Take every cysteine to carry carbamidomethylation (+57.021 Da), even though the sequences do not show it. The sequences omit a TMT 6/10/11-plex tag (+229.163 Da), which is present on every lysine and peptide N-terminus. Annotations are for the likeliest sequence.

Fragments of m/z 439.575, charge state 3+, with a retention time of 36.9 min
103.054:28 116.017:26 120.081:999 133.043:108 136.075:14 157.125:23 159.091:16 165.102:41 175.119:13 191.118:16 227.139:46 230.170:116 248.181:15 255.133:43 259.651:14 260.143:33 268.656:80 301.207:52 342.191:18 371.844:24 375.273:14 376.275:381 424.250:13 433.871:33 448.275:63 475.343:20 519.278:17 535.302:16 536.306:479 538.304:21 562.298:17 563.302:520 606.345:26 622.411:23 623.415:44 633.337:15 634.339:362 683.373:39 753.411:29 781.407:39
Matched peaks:
| m/z | ion |
|---|---|
| 376.275 | y1 +K |
| 536.306 | y2 +C |
| 268.656 | y2++ |
| 683.373 | y3 +F |
| 342.191 | y3++ |
| 301.207 | b1 +A |
| 448.275 | b2 +F |
| 563.302 | b3 +D |
| 634.339 | b4 +A |
| 781.407 | b5 +F |
| 519.278 | y2-NH3 |
| 260.143 | y2-NH3++ |
| 535.302 | a3 |
| 606.345 | a4 |
| 753.411 | a5 |
| 120.081 | imm(F) |
| 133.043 | imm(C(cam)) |
| 230.170 | tag ion |
Peptide call: AFDAFCK (0.99)
Mods: only the fixed ones; Chemical formula: C55[13C]8H95N11[15N]2O15S; Share of listed intensity explained: 87%; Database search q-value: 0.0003; From protein: HU family DNA-binding protein (DQK91_13840, A0A6P1ZEN4); Protein positions: 28-34; Species: Oceanidesulfovibrio marinus

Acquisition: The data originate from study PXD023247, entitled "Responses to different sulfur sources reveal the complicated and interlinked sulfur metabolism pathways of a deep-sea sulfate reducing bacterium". The sample material stems from Oceanidesulfovibrio marinus. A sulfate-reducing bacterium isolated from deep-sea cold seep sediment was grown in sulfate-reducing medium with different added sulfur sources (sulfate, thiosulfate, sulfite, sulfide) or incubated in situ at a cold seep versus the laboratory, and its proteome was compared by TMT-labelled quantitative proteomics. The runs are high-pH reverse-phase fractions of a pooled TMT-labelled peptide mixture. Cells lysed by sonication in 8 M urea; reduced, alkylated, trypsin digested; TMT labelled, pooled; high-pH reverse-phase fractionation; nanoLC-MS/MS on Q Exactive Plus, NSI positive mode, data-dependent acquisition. Experimental condition: run type: fraction series; strain: CS1; material: cells. The digestion used trypsin. Spectra from Q Exactive Plus, fragmentation method HCD.